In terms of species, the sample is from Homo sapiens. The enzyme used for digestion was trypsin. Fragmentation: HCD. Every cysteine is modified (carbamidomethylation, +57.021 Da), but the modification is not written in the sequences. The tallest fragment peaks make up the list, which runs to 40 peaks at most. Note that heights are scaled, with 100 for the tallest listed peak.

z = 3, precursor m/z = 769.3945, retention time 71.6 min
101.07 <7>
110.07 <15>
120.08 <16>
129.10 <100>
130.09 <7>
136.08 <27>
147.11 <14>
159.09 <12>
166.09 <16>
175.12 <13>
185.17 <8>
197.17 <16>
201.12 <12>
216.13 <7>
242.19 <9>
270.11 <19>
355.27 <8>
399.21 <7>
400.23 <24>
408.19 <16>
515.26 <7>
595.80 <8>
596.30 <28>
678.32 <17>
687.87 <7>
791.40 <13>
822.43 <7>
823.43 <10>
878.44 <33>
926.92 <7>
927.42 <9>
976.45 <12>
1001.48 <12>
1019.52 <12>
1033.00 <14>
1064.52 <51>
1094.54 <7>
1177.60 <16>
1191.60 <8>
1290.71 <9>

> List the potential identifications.
KIIVDDDDSKIWSLYDAGPR
ID confidence: almost certain

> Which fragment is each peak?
{"Imm-Y": 136.08, "Imm-W": 159.09, "y1": 175.12, "internal SL": 201.12, "internal SK": 216.13, "b2": 242.19, "b3": 355.27, "y4": 400.23, "y5": 515.26, "y6": 678.32, "y7": 791.40, "y8": 878.44, "y16++": 926.92, "y16++ M+1": 927.42, "b9": 1001.48, "y18++": 1033.00, "y9": 1064.52, "y10": 1177.60}

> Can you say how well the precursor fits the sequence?
The theoretical m/z is 769.3936, which gives an error of +1.1 ppm.